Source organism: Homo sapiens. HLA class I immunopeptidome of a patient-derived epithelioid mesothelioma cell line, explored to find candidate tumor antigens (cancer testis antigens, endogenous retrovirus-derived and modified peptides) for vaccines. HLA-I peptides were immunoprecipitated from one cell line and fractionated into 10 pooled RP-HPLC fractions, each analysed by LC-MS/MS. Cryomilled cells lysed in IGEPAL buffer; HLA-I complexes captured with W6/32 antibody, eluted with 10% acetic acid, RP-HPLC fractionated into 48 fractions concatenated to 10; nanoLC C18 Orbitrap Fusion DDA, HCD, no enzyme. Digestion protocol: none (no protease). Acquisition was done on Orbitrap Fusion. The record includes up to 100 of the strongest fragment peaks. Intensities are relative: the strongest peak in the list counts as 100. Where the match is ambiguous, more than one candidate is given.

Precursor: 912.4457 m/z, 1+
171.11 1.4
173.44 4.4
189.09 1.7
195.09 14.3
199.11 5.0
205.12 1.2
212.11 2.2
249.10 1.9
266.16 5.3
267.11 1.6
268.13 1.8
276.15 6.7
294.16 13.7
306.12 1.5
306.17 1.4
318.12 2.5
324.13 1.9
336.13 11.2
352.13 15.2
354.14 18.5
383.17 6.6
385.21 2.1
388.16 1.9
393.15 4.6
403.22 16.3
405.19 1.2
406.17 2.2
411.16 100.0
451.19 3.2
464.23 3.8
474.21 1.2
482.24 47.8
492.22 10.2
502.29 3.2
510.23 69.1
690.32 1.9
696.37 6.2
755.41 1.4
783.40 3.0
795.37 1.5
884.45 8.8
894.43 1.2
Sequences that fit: {"SEHGVPTSV": 0.99}
Molecular formula: C38H61N11O15; Precursor error: +3.9 ppm; Share of listed intensity explained: 81%; Backbone bonds with an ion: 7 of 8; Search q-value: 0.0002; Source protein: Striatin-4 (STRN4, Q9NRL3); Protein positions: 588-596; Taxon: Homo sapiens
Peak labels:
- PT-CO internal, 171.11
- a2, 189.09
- HG internal, 195.09
- PT internal, 199.11
- y2, 205.12
- EH-H2O internal, 249.10
- EH internal, 267.11
- HGV internal, 294.16
- EHG-H2O internal, 306.12
- y3, 306.17
- EHG internal, 324.13
- b3, 354.14
- a4, 383.17
- y4-H2O, 385.21
- b4-H2O, 393.15
- y4, 403.22
- b4, 411.16
- a5, 482.24
- b5-H2O, 492.22
- y5, 502.29
- b5, 510.23
- b7-H2O, 690.32
- y7, 696.37
- b8, 795.37
- precursor-H2O, 894.43